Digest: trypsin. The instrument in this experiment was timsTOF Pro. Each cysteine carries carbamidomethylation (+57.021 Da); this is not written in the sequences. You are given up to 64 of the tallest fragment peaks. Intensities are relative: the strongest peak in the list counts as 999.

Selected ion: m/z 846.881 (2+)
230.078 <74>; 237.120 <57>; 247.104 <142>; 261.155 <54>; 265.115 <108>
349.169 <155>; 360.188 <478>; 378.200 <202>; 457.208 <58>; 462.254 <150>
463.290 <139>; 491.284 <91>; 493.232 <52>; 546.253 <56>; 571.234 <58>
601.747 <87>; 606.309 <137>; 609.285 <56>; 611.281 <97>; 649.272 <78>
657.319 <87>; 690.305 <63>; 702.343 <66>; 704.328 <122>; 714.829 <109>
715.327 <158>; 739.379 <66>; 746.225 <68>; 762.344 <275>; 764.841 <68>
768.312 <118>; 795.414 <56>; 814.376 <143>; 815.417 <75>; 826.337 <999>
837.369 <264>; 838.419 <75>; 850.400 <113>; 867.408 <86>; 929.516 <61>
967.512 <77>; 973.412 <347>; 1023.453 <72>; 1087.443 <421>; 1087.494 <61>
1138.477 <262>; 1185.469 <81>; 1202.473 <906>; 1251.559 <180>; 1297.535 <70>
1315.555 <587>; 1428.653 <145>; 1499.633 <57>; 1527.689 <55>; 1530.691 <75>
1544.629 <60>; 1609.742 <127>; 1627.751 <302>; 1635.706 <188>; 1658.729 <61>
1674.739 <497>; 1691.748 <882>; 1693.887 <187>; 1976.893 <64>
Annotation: a2 = 237.120; b2-H2O = 247.104; b2 = 265.115; y3 = 349.169; b3-H2O = 360.188; b3 = 378.200; y4 = 462.254; a4 = 463.290; b4 = 491.284; y10^2 = 601.747; b5 = 606.309; y5 = 609.285; y11-H2O^2 = 649.272; b6-H2O = 702.343; y12^2 = 714.829; y12^2 iso1 = 715.327; y7-CH4SO = 762.344; y7 = 826.337; b7-NH3 = 850.400; b7 = 867.408; y8 = 973.412; y9-CH4SO = 1023.453; y9 = 1087.443; y10-CH4SO = 1138.477; y10 = 1202.473; y11-CH4SO = 1251.559; y11-H2O = 1297.535; y11 = 1315.555; y12 = 1428.653
Likeliest peptide: YTIIDNFGCM(ox)LDSK
Probability correct: 99%
Intensity explained: 60%
Backbone bonds with an ion: 9 of 13
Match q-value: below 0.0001
Source protein: Zona pellucida sperm-binding protein 3 (si:ch211-67f13.7, A0A8C9X1A7)
Measured neutral mass: 1691.747 Da
Residues whose order the peaks leave open: Y1-T2, G8-C9, D12-K14